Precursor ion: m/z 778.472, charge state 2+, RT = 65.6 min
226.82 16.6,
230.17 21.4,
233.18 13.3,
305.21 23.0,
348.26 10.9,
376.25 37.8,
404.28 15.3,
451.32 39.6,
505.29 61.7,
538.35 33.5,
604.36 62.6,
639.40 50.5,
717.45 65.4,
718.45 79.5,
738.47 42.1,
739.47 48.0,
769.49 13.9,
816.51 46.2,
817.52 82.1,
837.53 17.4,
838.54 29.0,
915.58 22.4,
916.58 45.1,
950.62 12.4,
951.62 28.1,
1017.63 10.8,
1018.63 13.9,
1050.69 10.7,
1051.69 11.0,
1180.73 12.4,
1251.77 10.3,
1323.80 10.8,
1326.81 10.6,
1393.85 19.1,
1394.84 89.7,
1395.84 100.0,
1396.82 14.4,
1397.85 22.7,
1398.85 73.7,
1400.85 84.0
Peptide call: [TMTpro]-VLTQEMVK[TMTpro] [good, 90%]
Modifications: a TMTpro tag on the N-terminus and a TMTpro tag on K8 | Molecular formula: C57[13C]14H124N12[15N]4O19S | Intensity explained: 6% | Cleavages seen: 2 of 7 | Order not fixed by the main ion series: L2-V7
Fragment assignments:
intact tag	305.21
b1	404.28
y1	451.32
Looks chimeric with: [TMTpro]-AEVLVVTSK[TMTpro], 2+, precursor 777.49. Ions: b2 505.29, y2 538.35, b3 604.36, y3 639.40, b4 717.45, y4 738.47, b5 816.51, y5 837.53, b6 915.58, y6 950.62

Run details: Protease: trypsin. Instrument = Orbitrap Fusion Lumos.